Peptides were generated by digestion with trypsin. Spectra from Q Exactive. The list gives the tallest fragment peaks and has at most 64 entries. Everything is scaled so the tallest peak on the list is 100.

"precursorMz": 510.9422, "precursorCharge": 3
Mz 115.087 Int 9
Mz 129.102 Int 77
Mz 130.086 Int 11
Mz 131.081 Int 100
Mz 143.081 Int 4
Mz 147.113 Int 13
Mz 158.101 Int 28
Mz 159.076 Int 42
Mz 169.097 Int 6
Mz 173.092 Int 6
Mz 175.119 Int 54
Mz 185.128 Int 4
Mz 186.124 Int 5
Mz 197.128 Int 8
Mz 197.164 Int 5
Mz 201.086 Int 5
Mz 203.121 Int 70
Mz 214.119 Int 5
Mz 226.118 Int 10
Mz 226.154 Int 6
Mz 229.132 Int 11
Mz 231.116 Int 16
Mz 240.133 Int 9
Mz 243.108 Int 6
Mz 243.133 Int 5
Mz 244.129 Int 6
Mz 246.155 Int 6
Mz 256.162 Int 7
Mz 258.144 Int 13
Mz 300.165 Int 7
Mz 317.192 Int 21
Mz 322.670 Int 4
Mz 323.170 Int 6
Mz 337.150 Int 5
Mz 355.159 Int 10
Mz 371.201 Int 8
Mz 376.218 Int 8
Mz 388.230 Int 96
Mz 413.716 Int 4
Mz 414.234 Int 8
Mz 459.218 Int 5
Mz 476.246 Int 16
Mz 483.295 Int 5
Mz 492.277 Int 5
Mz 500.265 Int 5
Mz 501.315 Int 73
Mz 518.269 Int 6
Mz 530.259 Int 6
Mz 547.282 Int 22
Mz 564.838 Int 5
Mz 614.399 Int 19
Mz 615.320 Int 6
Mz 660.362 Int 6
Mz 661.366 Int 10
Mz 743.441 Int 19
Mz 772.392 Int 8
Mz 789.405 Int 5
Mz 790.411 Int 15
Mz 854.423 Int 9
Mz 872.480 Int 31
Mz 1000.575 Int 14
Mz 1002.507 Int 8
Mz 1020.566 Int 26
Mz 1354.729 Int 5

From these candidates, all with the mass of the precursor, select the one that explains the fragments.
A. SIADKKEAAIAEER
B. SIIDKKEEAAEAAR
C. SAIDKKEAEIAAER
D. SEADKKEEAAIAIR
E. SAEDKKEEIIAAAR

Answer: E, SAEDKKEEIIAAAR.

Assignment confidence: firm, 99%
Peaks accounted for:
| m/z | ion |
|---|---|
| 115.087 | internal-AA-28 |
| 131.081 | a(2) |
| 143.081 | internal-AA |
| 159.076 | b(2) |
| 173.092 | internal-AE-28 |
| 175.119 | y(1) |
| 185.128 | internal-IA |
| 201.086 | internal-AE |
| 214.119 | internal-AAA |
| 229.132 | y(2)-17 |
| 240.133 | internal-KE-18 |
| 243.133 | internal-EI |
| 244.129 | internal-DK |
| 246.155 | y(2) |
| 258.144 | internal-KE |
| 300.165 | y(3)-17 |
| 317.192 | y(3) |
| 371.201 | y(4)-17 |
| 388.230 | y(4) |
| 459.218 | b(8)^2+ |
| 492.277 | y(9)-17^2+ |
| 501.315 | y(5) |
| 564.838 | y(10)^2+ |
| 614.399 | y(6) |
| 743.441 | y(7) |
| 872.480 | y(8) |
| 1000.575 | y(9) |
| 1354.729 | y(12)-18 |
Probable second peptide in the scan: MVELASNQK/2 at m/z 510.26, with y(1) 147.113, b(2) 231.116, y(4) 476.246, y(5) 547.282, y(6) 660.362, y(7) 789.405